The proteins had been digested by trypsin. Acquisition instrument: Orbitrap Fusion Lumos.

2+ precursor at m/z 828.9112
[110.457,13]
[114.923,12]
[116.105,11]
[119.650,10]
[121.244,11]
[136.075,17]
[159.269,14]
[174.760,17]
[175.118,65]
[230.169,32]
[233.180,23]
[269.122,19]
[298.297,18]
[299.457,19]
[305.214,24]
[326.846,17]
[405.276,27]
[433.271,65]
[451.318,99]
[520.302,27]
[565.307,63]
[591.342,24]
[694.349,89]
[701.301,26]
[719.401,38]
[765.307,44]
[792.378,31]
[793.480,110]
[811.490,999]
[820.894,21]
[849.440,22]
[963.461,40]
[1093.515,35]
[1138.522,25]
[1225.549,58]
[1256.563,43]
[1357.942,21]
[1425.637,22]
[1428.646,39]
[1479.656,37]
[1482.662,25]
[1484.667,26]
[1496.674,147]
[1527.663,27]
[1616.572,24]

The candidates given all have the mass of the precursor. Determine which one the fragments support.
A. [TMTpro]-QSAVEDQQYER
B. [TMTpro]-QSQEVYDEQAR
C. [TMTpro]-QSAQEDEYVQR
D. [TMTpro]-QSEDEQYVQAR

The peptide is [TMTpro]-QSAQEDEYVQR (C). Matches among the b and y ions: 4 for A, 3 for B, 8 for C and 3 for D.

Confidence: 99%
Identified fragments: y5 (694.349) | b1 (433.271) | y1 (175.118) | y4 (565.307) | b6 (963.461) | b4 (719.401) | a1 (405.276) | b2 (520.302) | tag ion (305.214) | b3 (591.342) | imm Y (136.075)